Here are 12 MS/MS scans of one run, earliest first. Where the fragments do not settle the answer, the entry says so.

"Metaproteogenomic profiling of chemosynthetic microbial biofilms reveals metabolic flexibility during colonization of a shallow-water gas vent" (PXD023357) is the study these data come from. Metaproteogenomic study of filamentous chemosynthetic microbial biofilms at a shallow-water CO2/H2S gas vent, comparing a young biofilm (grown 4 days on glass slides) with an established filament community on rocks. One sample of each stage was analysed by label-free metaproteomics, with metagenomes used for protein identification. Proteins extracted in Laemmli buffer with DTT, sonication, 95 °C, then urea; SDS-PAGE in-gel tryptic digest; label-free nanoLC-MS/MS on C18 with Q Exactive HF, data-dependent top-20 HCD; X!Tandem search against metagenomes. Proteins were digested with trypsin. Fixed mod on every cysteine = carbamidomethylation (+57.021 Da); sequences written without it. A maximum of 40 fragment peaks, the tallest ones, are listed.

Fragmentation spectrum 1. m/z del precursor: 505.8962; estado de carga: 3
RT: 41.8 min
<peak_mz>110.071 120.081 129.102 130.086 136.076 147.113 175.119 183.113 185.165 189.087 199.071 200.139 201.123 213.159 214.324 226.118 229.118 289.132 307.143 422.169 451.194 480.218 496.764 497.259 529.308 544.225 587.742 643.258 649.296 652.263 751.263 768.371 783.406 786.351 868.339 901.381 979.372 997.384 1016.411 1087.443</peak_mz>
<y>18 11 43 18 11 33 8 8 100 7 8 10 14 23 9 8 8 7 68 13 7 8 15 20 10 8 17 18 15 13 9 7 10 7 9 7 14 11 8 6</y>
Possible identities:
1. LVESADDHNIDCK (0.99)
Chemical formula: C61H98N18O25S | Intensity explained: 71% | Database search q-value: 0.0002 | Neutral mass: 1514.667 Da
Marked peaks: 185.165 (a2); 307.143 (y2); 129.102 (y1-H2O); 147.113 (y1); 213.159 (b2); 643.258 (y11-H2O^2); 110.071 (immonium H); 130.086 (y1-NH3); 587.742 (y10^2); 649.296 (y5); 201.123 (VE-CO internal); 422.169 (y3); 652.263 (y11^2); 544.225 (y9^2); 229.118 (VE internal); 1016.411 (y8); 480.218 (DHNI internal); 901.381 (y7); 289.132 (y2-H2O); 451.194 (y7^2); 786.351 (y6); 1087.443 (y9)

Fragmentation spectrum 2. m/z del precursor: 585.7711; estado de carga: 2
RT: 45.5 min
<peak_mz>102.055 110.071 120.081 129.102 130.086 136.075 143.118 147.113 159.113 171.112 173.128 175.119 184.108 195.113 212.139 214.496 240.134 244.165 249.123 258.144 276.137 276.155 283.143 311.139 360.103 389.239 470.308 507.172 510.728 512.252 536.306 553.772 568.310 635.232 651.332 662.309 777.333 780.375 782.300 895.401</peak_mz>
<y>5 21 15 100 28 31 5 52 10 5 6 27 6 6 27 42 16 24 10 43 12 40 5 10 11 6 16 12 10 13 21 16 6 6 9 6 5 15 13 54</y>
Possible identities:
1. M(+15.99)KDEDFIEK (0.99)
Chemical formula: C50H79N11O19S | Intensity explained: 58% | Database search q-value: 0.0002 | Neutral mass: 1169.528 Da
Marked peaks: 129.102 (y1-H2O); 147.113 (y1); 258.144 (y2-H2O); 276.155 (y2); 130.086 (y1-NH3); 212.139 (b2-CH4SO); 536.306 (y4); 553.772 (prec-CH4SO^2); 120.081 (immonium F); 780.375 (y6); 512.252 (y8^2); 782.300 (b6); 507.172 (DEDF internal); 276.137 (b2); 360.103 (DED internal); 651.332 (y5); 389.239 (y3); 635.232 (b5); 102.055 (immonium E)

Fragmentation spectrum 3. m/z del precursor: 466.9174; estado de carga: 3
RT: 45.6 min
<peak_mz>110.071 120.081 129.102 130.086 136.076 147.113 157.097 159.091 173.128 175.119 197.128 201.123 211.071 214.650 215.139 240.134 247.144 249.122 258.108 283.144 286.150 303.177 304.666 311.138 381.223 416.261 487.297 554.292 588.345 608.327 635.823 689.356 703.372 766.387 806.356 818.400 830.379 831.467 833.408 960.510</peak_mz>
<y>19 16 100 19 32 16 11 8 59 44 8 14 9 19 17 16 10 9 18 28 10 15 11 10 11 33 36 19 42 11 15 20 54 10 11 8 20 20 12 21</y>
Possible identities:
1. KYFEKDTALQR (0.99)
Chemical formula: C63H99N17O19 | Intensity explained: 46% | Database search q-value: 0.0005 | Neutral mass: 1397.730 Da
Marked peaks: 703.372 (y6); 175.119 (y1); 588.345 (y5); 487.297 (y4); 416.261 (y3); 136.076 (immonium Y); 283.144 (YF-CO internal); 960.510 (y8); 831.467 (y7); 554.292 (y9^2); 120.081 (immonium F); 303.177 (y2); 635.823 (y10^2); 311.138 (YF internal); 286.150 (y2-NH3)

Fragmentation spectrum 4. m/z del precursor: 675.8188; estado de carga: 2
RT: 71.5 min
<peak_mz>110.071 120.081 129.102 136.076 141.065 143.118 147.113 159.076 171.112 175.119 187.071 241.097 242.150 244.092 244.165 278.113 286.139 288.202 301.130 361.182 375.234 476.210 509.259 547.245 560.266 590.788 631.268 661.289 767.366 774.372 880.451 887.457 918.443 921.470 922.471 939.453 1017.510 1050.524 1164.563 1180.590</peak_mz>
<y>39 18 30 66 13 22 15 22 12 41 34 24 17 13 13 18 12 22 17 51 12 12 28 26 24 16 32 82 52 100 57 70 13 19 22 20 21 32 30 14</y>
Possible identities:
1. GEGGYLINGEGER (0.99)
Chemical formula: C56H87N17O22 | Intensity explained: 50% | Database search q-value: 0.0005 | Neutral mass: 1349.623 Da
Marked peaks: 774.372 (y7); 661.289 (y6); 887.457 (y8); 136.076 (immonium Y); 361.182 (y3); 175.119 (y1); 187.071 (b2); 1050.524 (y9); 1164.563 (y11); 547.245 (y5); 159.076 (a2); 278.113 (GGY internal); 244.092 (b3)

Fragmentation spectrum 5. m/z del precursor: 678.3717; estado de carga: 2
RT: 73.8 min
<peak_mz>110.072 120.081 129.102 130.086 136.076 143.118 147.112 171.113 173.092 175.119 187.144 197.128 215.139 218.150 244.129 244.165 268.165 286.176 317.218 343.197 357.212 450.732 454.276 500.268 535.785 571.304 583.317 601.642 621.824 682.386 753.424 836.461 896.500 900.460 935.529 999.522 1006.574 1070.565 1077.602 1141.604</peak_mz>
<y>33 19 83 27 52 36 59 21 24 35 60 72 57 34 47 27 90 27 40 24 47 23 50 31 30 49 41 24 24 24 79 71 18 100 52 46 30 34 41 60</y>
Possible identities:
1. ITAAVM(+15.99)AVEHGLK (0.99)
Chemical formula: C59H102N16O18S | Intensity explained: 86% | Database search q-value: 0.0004 | Neutral mass: 1354.729 Da
Marked peaks: 900.460 (y8); 268.165 (b3-H2O); 129.102 (y1-H2O); 753.424 (y7); 197.128 (b2-H2O); 836.461 (y8-CH4SO); 1141.604 (y11); 187.144 (a2); 147.112 (y1); 215.139 (b2); 935.529 (y9-CH4SO); 454.276 (y4); 571.304 (y11^2); 244.129 (TAA internal); 357.212 (b4); 999.522 (y9); 583.317 (y5); 1077.602 (y11-CH4SO); 317.218 (y3); 143.118 (AV-CO internal); 1070.565 (y10); 110.072 (immonium H); 500.268 (y9^2); 535.785 (y10^2); 286.176 (b3); 130.086 (y1-NH3); 621.824 (y12^2); 343.197 (TAAV internal); 173.092 (TA internal); 682.386 (y6); 450.732 (y8^2); 171.113 (AV internal)

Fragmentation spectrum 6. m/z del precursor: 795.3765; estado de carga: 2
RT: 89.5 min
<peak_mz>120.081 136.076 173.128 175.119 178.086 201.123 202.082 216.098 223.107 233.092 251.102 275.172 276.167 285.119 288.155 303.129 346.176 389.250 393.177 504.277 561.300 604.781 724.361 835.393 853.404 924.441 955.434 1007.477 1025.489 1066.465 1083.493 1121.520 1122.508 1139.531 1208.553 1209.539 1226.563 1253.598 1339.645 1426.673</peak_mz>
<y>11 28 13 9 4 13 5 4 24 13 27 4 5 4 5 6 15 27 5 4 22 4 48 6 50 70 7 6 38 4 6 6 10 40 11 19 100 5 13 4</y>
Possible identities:
1. YSISNTAEYGDLTR (0.99)
Chemical formula: C68H104N18O26 | Intensity explained: 93% | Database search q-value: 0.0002 | Neutral mass: 1588.738 Da
Marked peaks: 1226.563 (y11); 924.441 (y8); 853.404 (y7); 724.361 (y6); 1139.531 (y10); 1025.489 (y9); 136.076 (immonium Y); 251.102 (b2); 389.250 (y3); 223.107 (a2); 561.300 (y5); 1209.539 (y11-NH3); 346.176 (b3-H2O); 233.092 (b2-H2O); 173.128 (SI-CO internal); 1339.645 (y12); 201.123 (SI internal); 1208.553 (y11-H2O); 1122.508 (y10-NH3); 175.119 (y1); 303.129 (SNT internal); 1007.477 (y9-H2O); 835.393 (y7-H2O); 1121.520 (y10-H2O); 276.167 (y2); 288.155 (SIS internal); 202.082 (SN internal); 1426.673 (y13); 504.277 (y4); 216.098 (NT internal); 285.119 (SNT-H2O internal); 604.781 (y11-H2O^2)

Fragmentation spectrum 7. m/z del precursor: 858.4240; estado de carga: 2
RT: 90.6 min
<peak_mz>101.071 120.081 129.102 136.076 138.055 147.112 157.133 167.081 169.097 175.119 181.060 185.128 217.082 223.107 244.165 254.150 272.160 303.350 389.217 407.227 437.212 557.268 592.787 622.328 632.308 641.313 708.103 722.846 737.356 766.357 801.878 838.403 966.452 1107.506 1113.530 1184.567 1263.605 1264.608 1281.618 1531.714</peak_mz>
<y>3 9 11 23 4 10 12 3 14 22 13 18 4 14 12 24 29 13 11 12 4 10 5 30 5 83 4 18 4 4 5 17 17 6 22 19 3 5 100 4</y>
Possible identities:
1. LASYPAFQTDGKFDR (0.99)
Chemical formula: C78H114N20O24 | Intensity explained: 84% | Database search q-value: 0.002 | Neutral mass: 1714.833 Da
Marked peaks: 1281.618 (y11); 641.313 (y11^2); 622.328 (y5); 272.160 (b3); 254.150 (b3-H2O); 136.076 (immonium Y); 175.119 (y1); 1113.530 (y9); 1184.567 (y10); 185.128 (b2); 722.846 (y12^2); 838.403 (y7); 966.452 (y8); 169.097 (PA internal); 157.133 (a2); 244.165 (a3); 557.268 (y9^2); 120.081 (immonium F); 632.308 (y11-H2O^2); 592.787 (y10^2); 1264.608 (y11-H2O 13C); 801.878 (y14^2); 217.082 (TD internal); 1531.714 (y13); 766.357 (y13^2); 737.356 (y6); 437.212 (y3); 101.071 (immonium Q); 1263.605 (y11-H2O)

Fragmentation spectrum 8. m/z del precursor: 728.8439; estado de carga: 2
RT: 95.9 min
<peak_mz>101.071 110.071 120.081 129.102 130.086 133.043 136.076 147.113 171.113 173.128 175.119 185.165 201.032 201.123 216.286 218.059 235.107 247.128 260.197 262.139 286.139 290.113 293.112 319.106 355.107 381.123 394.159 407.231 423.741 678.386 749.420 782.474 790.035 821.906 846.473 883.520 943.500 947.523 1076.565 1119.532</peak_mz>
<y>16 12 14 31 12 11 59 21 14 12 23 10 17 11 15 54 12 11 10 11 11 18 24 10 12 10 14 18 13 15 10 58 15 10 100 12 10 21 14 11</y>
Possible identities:
1. GCYETPAGTIM(+15.99)LK (0.99)
Chemical formula: C62H101N15O21S2 | Intensity explained: 65% | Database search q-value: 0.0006 | Neutral mass: 1455.673 Da
Marked peaks: 846.473 (y8); 136.076 (immonium Y); 782.474 (y8-CH4SO); 218.059 (b2); 129.102 (y1-H2O); 293.112 (YE internal); 147.113 (y1); 947.523 (y9); 407.231 (y3); 678.386 (y6); 394.159 (YET internal); 1076.565 (y10); 423.741 (y8^2); 130.086 (y1-NH3); 883.520 (y9-CH4SO); 133.043 (immonium C(cam)); 381.123 (b3); 749.420 (y7); 260.197 (y2)

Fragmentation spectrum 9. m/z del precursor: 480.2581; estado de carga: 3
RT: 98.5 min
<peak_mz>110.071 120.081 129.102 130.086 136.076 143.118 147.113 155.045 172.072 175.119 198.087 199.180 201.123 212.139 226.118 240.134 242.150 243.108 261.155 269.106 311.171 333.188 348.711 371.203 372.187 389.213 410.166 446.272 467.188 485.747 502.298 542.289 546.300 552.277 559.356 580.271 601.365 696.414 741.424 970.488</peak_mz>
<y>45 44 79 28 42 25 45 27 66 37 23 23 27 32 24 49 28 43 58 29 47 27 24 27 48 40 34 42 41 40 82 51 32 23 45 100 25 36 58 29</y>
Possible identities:
1. GNALINCHLLTGR (0.99)
Chemical formula: C60H103N21O18S | Intensity explained: 32% | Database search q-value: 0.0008 | Neutral mass: 1437.752 Da
Marked peaks: 172.072 (b2); 542.289 (y9^2); 110.071 (immonium H); 559.356 (y5); 243.108 (b3); 446.272 (y4); 485.747 (y8^2); 175.119 (y1); 696.414 (y6); 970.488 (y8); 333.188 (y3); 155.045 (b2-NH3); 348.711 (y6^2)

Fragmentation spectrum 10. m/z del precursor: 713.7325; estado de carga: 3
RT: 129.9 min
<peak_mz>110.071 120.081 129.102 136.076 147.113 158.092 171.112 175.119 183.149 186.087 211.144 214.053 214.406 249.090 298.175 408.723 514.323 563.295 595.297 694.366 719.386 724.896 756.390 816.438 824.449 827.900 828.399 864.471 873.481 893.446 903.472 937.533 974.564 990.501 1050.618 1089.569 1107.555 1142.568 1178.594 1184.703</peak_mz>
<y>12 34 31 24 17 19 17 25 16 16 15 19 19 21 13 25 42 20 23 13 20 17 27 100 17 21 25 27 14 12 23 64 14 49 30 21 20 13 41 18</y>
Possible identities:
1. VAELKPDALIVSSPGVVAM(+15.99)AR (0.99)
Chemical formula: C94H163N25O29S | Intensity explained: 43% | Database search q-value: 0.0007 | Neutral mass: 2138.176 Da
Marked peaks: 816.438 (y8); 937.533 (b9); 990.501 (y10); 1050.618 (b10); 408.723 (y8^2); 175.119 (y1); 903.472 (y9); 1089.569 (y11); 563.295 (y5); 719.386 (y7); 158.092 (y1-NH3); 171.112 (b2); 824.449 (b8)

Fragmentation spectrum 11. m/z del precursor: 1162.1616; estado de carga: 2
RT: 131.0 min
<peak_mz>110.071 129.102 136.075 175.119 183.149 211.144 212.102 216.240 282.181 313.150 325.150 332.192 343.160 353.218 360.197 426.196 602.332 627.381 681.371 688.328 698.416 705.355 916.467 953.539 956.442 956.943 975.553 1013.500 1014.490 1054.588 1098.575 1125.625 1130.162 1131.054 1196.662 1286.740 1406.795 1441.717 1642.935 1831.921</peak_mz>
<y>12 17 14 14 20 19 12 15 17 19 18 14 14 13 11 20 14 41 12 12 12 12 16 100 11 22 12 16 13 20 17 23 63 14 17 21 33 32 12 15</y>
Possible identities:
1. LM(+15.99)IHGLVEKPIVLTMDELKK (0.60)
2. another sequence or form (0.40)
Neutral mass: 2322.309 Da
Marked peaks: 1130.162 (prec-CH4SO^2); 1286.740 (y11); 129.102 (y1-H2O); 975.553 (y17^2); 681.371 (b6); 110.071 (immonium H); 1642.935 (y14)

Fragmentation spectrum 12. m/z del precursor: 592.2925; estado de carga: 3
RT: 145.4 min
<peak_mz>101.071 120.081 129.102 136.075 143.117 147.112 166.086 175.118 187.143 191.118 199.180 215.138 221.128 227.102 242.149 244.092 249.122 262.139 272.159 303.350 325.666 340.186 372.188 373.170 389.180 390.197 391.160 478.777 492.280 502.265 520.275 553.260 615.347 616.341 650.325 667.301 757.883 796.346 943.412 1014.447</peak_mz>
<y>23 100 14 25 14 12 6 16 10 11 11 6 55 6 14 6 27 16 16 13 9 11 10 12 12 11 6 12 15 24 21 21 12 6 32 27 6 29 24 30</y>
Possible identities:
1. TFTGIIQAFENYQDK (0.99)
Chemical formula: C81H119N19O26 | Intensity explained: 77% | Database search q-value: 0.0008 | Neutral mass: 1773.856 Da
Marked peaks: 120.081 (immonium F); 221.128 (a2); 1014.447 (y8); 796.346 (y6); 667.301 (y5); 249.122 (b2); 136.075 (immonium Y); 502.265 (b5-H2O); 943.412 (y7); 101.071 (immonium Q); 553.260 (y4); 520.275 (b5); 272.159 (TGI internal); 262.139 (y2); 492.280 (a5); 129.102 (y1-H2O); 242.149 (IQ internal); 615.347 (b6-H2O); 373.170 (y3-NH3); 147.112 (y1); 389.180 (b4-H2O); 390.197 (y3); 372.188 (y3-H2O); 244.092 (EN internal); 391.160 (FEN internal)